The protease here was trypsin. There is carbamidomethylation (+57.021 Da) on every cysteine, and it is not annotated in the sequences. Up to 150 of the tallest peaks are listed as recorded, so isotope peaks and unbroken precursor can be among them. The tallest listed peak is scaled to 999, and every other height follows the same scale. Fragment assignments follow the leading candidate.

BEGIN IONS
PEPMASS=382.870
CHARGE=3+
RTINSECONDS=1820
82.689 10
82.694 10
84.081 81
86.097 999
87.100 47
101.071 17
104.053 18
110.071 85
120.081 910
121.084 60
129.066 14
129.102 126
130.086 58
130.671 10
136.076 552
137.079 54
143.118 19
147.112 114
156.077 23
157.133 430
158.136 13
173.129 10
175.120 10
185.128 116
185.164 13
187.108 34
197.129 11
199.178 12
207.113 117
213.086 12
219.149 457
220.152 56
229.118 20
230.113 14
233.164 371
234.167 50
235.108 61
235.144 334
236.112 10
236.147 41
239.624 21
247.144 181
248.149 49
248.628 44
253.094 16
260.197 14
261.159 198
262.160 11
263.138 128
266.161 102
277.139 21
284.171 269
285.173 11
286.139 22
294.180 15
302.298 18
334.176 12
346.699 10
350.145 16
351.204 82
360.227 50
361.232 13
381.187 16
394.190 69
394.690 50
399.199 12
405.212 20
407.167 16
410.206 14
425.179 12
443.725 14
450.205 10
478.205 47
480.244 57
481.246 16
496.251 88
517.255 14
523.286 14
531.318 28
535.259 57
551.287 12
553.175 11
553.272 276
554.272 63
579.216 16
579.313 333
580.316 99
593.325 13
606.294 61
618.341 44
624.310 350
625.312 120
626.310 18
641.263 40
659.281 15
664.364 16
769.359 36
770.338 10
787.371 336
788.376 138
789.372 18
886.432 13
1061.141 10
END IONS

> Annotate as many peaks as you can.
147.112 = y1, 284.171 = y2, 399.199 = y3, 496.251 = y4, 248.628 = y4^2+, 553.272 = y5, 277.139 = y5^2+, 624.310 = y6, 787.371 = y7, 394.190 = y7^2+, 886.432 = y8, 443.725 = y8^2+, 517.255 = y9^2+, 261.159 = b2, 360.227 = b3, 523.286 = b4, 129.102 = y1-H2O, 130.086 = y1-NH3, 266.161 = y2-H2O, 381.187 = y3-H2O, 239.624 = y4-H2O^2+, 535.259 = y5-H2O, 606.294 = y6-H2O, 769.359 = y7-H2O, 770.338 = y7-NH3, 233.164 = a2, 101.071 = AG-CO internal, 129.066 = AG internal, 207.113 = YA-CO internal, 213.086 = PD internal, 219.149 = FV-CO internal, 235.108 = YA internal, 235.144 = VY-CO internal, 247.144 = FV internal, 253.094 = DH internal, 263.138 = VY internal, 334.176 = VYA internal, 350.145 = PDH internal, 407.167 = GPDH internal, 410.206 = FVY internal, 481.246 = FVYA internal, 84.081 = K-NH3 immonium, 86.097 = L/I immonium, 110.071 = H immonium, 120.081 = F immonium, 136.076 = Y immonium, 87.100 = L/I immonium isotope, 121.084 = F immonium isotope, 137.079 = Y immonium isotope, 220.152 = FV-CO internal isotope, 234.167 = a2 isotope, 236.112 = YA internal isotope, 236.147 = VY-CO internal isotope, 248.149 = FV internal isotope, 262.160 = b2 isotope, 285.173 = y2 isotope, 361.232 = b3 isotope, 394.690 = y7^2+ isotope, 554.272 = y5 isotope, 625.312 = y6 isotope, 626.310 = y6 2nd isotope, 788.376 = y7 isotope

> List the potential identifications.
1. LFVYAGPDHK, very high

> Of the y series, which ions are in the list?
y1, y2, y3, y4, y5, y6, y7, y8 and y9.

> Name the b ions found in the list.
b2, b3 and b4.

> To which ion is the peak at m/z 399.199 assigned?
Identity of m/z 399.199: y3 - the last 3 residues (DHK), charge 1+.

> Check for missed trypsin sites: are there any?
None present.